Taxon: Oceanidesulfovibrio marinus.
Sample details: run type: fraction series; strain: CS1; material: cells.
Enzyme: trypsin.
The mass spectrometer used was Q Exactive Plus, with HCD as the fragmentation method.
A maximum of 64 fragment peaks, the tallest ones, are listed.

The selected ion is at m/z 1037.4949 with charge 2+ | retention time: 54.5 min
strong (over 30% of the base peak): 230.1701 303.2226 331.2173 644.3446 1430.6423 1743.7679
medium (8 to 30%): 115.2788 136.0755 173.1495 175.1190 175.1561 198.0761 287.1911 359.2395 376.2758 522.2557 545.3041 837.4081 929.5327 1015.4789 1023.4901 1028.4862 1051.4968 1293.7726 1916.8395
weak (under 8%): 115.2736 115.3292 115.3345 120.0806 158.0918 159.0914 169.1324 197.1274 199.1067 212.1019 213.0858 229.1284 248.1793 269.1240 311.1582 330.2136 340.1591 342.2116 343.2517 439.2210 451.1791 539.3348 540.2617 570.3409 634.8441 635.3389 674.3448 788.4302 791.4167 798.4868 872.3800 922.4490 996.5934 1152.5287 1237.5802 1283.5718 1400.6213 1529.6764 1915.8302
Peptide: (+229.16)-TPTDFMEWYEGELAR
Match probability: 99%
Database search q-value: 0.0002 | Protein match: Phosphoenolpyruvate synthase (DQK91_06945, A0A6P1ZK04) | Location: 1117-1131 | Observed mass: 2072.975 Da | Residues the ladder does not order: P2-D4, G11-E12, L13-A14
Peak assignments: imm F = 120.0806, imm Y = 136.0755, y1-NH3 = 158.0918, imm W = 159.0914, y1 = 175.1190, int(PT) = 199.1067, y2-NH3 = 229.1284, cleaved tag = 230.1701, a1 = 303.2226, b1 = 331.2173, y3-NH3 = 342.2116, y3 = 359.2395, y5 = 545.3041, b4 = 644.3446, y6 = 674.3448, b5 = 791.4167, y7 = 837.4081, y14²⁺ = 872.3800, b6 = 922.4490, y8 = 1023.4901, prec-H2O²⁺ = 1028.4862, b7 = 1051.4968, y9 = 1152.5287, b8 = 1237.5802, y10 = 1283.5718, y11 = 1430.6423, b10 = 1529.6764, y14 = 1743.7679